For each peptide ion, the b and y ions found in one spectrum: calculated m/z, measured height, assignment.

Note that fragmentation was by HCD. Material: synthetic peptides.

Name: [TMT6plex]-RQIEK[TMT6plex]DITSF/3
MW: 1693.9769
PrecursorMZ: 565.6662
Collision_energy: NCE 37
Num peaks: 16
166.086 38 y1
193.639 5 b1^2
253.118 28 y2
257.669 8 b2^2
354.166 3 y3
378.732 8 b4^2
557.361 3 b5^2
614.874 100 b6^2
627.414 5 b3
671.416 18 b7^2
721.940 18 b8^2
756.457 13 b4
765.456 5 b9^2
939.535 5 y6
1068.578 3 y7
1181.661 3 y8

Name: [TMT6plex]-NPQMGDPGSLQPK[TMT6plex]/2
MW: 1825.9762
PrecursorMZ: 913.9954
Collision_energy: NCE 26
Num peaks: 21
344.213 32 b1
376.276 3 y1
441.266 1 b2
473.328 57 y2
569.324 6 b3
601.387 8 y3
700.365 9 b4
714.471 3 y4
742.392 21 y12^2
757.386 3 b5
801.503 2 y5
872.413 100 b6
955.577 97 y7
1026.488 1 b8
1070.604 2 y8
1113.520 3 b9
1127.626 7 y9
1226.604 6 b10
1258.666 4 y10
1354.662 26 b11
1483.778 15 y12

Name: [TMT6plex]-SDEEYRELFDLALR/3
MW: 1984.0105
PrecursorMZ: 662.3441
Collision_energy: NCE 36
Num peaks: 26
175.119 28 y1
288.203 2 y2
317.202 2 b1
359.240 3 y3
432.229 17 b2
472.324 46 y4
505.243 9 b6^2
561.272 15 b3
566.827 1 y9^2
569.764 6 b7^2
587.351 9 y5
626.306 5 b8^2
648.359 65 y10^2
690.314 36 b4
699.841 4 b9^2
712.880 9 y11^2
734.420 15 y6
757.354 100 b10^2
777.402 22 y12^2
813.896 22 b11^2
834.915 4 y13^2
847.504 10 y7
849.415 36 b12^2
853.378 6 b5
905.957 12 b13^2
976.546 11 y8

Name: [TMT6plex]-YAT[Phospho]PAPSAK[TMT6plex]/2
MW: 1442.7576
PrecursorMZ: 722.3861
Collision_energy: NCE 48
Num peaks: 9
316.202 4 y4^2
376.276 45 y1
393.234 100 b1
447.313 29 y2
464.271 49 b2
534.345 18 y3
631.398 86 y4
702.435 13 y5
799.488 16 y6

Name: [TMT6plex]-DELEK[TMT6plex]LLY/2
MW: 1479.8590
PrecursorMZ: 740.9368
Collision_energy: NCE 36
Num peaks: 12
295.165 3 y2
345.197 39 b1
474.240 42 b2
537.316 74 b5^2
587.324 30 b3
593.858 100 b6^2
650.400 69 b7^2
716.366 53 b4
765.507 25 y4
894.550 12 y5
1007.634 14 y6
1136.676 17 y7

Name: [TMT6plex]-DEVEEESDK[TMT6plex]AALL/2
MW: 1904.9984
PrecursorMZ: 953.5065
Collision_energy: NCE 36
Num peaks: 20
245.186 2 y2
345.197 57 b1
474.240 73 b2
573.308 32 b3
702.351 31 b4
744.518 48 y5
760.380 47 b9^2
795.899 65 b10^2
831.417 100 b11^2
859.545 5 y6
887.959 32 b12^2
946.577 11 y7
960.436 21 b6
1047.468 6 b7
1075.620 6 y8
1162.495 40 b8
1204.662 7 y9
1333.705 9 y10
1432.773 6 y11
1561.816 2 y12